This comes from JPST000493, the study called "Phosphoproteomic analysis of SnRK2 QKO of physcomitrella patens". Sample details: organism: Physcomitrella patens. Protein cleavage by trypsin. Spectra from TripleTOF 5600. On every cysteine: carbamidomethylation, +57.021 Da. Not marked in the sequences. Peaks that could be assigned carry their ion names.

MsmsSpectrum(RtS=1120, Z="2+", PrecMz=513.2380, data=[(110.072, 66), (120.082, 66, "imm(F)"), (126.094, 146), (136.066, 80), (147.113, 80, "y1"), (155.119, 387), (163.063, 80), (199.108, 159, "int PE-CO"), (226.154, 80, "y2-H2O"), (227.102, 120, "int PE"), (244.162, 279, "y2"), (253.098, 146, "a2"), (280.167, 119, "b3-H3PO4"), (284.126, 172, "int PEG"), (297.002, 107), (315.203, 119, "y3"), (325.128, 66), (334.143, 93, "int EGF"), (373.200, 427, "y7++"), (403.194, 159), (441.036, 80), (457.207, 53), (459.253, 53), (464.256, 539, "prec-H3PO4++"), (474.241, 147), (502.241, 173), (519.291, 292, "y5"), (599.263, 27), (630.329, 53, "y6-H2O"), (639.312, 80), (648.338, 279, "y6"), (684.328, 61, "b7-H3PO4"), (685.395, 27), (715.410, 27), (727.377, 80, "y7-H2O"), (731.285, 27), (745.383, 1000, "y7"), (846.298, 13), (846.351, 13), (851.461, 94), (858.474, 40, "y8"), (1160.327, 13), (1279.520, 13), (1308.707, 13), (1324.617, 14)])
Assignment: S(ph)LPEGFAPK
How sure: confident, 99%
Alternative assignments: none
Mods: phosphorylation on S1; Formula: C44H69N10O16P; Mass error: -1.6 ppm; Bonds covered: 7 of 8; Precursor neutral mass: 1024.461 Da; Residues the ladder does not order: G5-F6